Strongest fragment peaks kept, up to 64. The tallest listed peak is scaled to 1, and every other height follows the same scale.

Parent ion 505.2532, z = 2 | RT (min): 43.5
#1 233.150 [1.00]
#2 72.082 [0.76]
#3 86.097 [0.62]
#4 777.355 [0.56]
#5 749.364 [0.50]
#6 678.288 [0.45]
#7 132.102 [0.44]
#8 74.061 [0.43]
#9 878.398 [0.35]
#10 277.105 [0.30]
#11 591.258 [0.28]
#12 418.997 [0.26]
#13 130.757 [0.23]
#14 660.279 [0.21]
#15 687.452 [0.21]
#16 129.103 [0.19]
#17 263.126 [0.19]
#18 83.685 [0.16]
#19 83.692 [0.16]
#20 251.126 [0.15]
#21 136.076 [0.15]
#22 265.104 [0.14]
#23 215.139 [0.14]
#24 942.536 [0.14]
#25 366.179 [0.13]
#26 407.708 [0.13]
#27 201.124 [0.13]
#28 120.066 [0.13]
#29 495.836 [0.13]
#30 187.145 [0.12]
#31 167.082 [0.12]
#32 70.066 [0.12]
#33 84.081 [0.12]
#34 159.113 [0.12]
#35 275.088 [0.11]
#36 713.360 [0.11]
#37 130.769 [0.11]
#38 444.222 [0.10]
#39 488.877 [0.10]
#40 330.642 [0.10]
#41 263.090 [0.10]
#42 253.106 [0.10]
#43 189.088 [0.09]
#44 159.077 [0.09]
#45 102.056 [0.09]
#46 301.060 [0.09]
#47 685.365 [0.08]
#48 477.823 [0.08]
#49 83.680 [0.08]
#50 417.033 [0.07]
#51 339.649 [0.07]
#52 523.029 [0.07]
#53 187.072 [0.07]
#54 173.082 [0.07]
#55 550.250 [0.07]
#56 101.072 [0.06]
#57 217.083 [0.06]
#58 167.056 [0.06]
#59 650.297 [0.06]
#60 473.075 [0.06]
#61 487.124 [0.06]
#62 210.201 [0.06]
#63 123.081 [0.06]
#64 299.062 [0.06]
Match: DRTSMSVTL
Probability: 45%
Lower-ranked matches: DRTAM(ox)SVTL - 30%
Another sequence also explains some of the peaks.
Neutral mass: 1008.492 Da
Assignments (first sequence): 72.082 -> immonium V, 74.061 -> immonium T, 86.097 -> immonium L/I, 132.102 -> y1, 189.088 -> int(TS), 201.124 -> int(VT), 215.139 -> y2-H2O, 233.150 -> y2, 330.642 -> b6-H2O²⁺, 339.649 -> b6²⁺, 591.258 -> b5, 650.297 -> a6, 660.279 -> b6-H2O, 678.288 -> b6, 749.364 -> a7, 777.355 -> b7, 878.398 -> b8

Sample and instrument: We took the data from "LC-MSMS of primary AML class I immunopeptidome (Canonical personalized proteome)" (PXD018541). Organism(s): Homo sapiens. Recorded for this sample: material: leukemic blasts; clinical group: acute myeloid leukemia; extract: MHC class I peptides. Digestion protocol: none (no protease). The measurements were made on Q Exactive HF.